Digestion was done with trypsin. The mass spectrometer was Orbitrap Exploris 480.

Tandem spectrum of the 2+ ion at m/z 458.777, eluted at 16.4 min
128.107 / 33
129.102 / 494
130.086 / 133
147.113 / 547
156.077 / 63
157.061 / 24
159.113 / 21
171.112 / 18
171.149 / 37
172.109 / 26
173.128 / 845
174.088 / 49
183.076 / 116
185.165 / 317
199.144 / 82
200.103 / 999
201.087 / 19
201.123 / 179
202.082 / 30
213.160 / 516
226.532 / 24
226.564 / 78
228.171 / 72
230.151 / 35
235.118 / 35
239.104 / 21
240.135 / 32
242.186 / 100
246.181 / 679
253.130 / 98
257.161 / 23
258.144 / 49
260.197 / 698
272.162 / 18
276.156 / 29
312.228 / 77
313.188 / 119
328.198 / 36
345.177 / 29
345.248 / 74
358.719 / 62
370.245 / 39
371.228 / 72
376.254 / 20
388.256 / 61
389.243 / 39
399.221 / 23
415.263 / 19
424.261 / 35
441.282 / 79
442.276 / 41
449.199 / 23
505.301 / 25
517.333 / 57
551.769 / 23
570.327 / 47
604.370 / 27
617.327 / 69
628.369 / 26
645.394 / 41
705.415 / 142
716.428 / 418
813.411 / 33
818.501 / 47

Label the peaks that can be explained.
147.113 y1 +K, 260.197 y2 +I, 389.243 y3 +E, 604.370 y5 +KS, 313.188 b3 +KPS, 441.282 b4 +K, 129.102 y1-H2O, 130.086 y1-NH3, 242.186 y2-H2O, 371.228 y3-H2O, 424.261 b4-NH3, 345.177 internal KSE

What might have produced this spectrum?
1) KPSKSEIK - 95%
Looks chimeric with: VLTVETKK/2 at m/z 459.29, with 213.160 b2, 376.254 y3, 505.301 y4, 705.415 y6, 818.501 y7